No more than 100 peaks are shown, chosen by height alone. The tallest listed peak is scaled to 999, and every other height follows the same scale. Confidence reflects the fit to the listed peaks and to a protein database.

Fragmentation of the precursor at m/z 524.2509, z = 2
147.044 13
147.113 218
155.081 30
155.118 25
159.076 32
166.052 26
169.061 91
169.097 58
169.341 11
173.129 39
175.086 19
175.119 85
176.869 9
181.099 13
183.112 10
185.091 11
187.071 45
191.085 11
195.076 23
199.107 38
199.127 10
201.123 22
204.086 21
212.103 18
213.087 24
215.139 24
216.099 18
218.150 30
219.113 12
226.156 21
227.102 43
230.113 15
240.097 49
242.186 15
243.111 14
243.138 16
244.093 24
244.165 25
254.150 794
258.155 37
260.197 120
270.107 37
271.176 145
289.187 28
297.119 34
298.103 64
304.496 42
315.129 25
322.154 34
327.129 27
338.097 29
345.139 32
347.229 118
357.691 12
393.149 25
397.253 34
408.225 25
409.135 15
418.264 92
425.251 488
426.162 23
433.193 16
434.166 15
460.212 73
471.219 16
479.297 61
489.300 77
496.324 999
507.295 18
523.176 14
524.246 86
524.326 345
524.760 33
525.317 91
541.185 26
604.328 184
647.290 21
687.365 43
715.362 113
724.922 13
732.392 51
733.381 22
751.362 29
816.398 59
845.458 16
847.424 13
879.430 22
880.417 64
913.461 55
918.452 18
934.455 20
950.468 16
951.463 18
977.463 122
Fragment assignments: y1 = 147.11 | y2 = 260.20 | y3 = 347.23 | y4 = 418.26 | y5 = 489.30 | y6 = 604.33 | y7 = 732.39 | y9 = 918.45 | b2 = 187.07 | y2-H2O = 242.19 | y7-NH3 = 715.36 | y7-H2O++ = 357.69 | b2-H2O = 169.06 | b3-H2O = 298.10 | b4-H2O = 426.16 | b5-H2O = 541.19 | a2 = 159.08 | int(AAS-H2O) = 212.10 | int(AAS) = 230.11 | int(GEQ-H2O) = 297.12 | int(GEQ) = 315.13 | int(DAAS) = 345.14
Proposed peptides:
- EGEQDAASLK (very high)
PTMs: none
Elemental formula: C42H70N12O19
Calculated monoisotopic mass: 1046.4880 Da
Mass error: -0.7 ppm
Backbone bonds with an ion: 9 of 9
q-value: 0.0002
Protein's organism: Homo sapiens
Measured neutral mass: 1046.487 Da

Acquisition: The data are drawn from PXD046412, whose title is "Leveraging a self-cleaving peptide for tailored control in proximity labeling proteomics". The sample was prepared from Homo sapiens. Recorded for this sample: material: cells; extract: streptavidin pull-down of biotinylated proteins. The protease used was trypsin. Run on Q Exactive HF. Multiply charged fragments may be listed at their singly charged m/z, since the data were charge-deconvoluted.